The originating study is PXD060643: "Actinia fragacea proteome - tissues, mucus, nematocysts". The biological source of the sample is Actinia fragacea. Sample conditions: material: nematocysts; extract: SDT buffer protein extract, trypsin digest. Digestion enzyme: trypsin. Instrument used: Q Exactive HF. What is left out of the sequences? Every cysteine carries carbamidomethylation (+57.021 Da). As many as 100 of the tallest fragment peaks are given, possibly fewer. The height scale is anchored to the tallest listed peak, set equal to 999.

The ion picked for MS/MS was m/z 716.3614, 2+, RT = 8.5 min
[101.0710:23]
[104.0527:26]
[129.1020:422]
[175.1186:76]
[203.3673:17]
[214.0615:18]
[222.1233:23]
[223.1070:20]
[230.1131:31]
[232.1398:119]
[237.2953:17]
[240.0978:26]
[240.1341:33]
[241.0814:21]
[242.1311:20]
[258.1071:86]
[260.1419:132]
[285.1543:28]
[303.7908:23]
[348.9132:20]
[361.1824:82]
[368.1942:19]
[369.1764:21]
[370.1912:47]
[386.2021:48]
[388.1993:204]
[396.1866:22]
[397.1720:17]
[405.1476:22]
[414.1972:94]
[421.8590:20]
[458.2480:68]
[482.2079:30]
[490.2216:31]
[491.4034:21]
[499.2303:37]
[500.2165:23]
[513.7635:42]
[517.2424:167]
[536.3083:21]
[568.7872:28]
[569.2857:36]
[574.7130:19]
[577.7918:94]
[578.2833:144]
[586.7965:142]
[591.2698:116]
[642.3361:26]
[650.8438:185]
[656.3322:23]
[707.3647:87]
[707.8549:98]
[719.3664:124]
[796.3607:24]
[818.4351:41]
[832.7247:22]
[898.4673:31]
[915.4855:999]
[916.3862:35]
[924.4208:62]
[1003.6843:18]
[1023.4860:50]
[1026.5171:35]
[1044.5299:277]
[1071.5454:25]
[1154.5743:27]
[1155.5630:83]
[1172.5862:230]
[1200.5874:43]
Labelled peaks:
101.0710: immonium Q
104.0527: immonium M
175.1186: y1
230.1131: internal QE-CO
232.1398: y2
240.0978: internal QE-H2O
242.1311: b2-H2O
258.1071: internal QE
260.1419: b2
361.1824: y3
368.1942: internal KQE-H2O
370.1912: b3-H2O
386.2021: internal KQE
388.1993: b3
458.2480: y8++
490.2216: y4
499.2303: b4-H2O
500.2165: b4-NH3
513.7635: y9-H2O++
517.2424: b4
577.7918: y10-H2O++
578.2833: y10-NH3++
586.7965: y10++
591.2698: y5
642.3361: y11-NH3++
650.8438: y11++
707.3647: parent-H2O++
707.8549: parent-NH3++
719.3664: y6
818.4351: y7
898.4673: y8-NH3
915.4855: y8
1026.5171: y9-H2O
1044.5299: y9
1071.5454: b9
1154.5743: y10-H2O
1155.5630: y10-NH3
1172.5862: y10
1200.5874: b10
Peptide call: MKQEPVKTEEGR (prob. 90%)
Elemental formula: C59H102N18O21S
Theoretical neutral mass: 1430.7188 Da
Error: -7.3 ppm
Matched intensity: 77%
Protein match: Ras-like GTP-binding protein RHO (LOC116305465, A0A6P8IVC8)
Residues: 134-145
Residues whose order the peaks leave open: none